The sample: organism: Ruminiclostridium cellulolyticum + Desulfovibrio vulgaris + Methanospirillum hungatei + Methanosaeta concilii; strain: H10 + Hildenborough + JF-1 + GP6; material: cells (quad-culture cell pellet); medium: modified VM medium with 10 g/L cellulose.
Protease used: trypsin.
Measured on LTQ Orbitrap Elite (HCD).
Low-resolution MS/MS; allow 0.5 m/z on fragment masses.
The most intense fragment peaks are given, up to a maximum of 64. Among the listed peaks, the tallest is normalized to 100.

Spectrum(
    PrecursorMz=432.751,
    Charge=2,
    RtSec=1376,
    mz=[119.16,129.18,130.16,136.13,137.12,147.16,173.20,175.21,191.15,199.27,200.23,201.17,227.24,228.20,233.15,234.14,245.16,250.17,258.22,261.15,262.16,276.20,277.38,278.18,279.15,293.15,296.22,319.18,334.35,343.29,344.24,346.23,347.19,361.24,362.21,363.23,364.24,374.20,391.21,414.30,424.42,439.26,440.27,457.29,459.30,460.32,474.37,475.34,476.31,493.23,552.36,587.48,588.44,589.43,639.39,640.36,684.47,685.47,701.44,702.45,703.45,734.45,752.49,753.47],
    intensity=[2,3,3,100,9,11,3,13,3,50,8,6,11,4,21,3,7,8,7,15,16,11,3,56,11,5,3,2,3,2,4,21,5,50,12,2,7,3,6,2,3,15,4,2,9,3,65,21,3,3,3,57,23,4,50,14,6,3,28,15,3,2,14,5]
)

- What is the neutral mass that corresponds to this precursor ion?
  863.487 Da [(m/z − 1.00728) × 2].

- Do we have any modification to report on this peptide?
  No, none.

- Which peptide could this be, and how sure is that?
  YNILVSR
Reliability: 99%

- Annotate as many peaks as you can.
  175.21 [y1] | 262.16 [y2] | 361.24 [y3] | 474.37 [y4] | 587.48 [y5] | 701.44 [y6] | 278.18 [b2] | 391.21 [b3] | 245.16 [y2-NH3] | 343.29 [y3-H2O] | 344.24 [y3-NH3] | 457.29 [y4-NH3] | 684.47 [y6-NH3] | 261.15 [b2-NH3] | 374.20 [b3-NH3] | 250.17 [a2] | 362.21 [y3 iso1] | 475.34 [y4 iso1] | 588.44 [y5 iso1] | 685.47 [y6-NH3 iso1] | 702.45 [y6 iso1]

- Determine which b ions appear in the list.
  b2 and b3.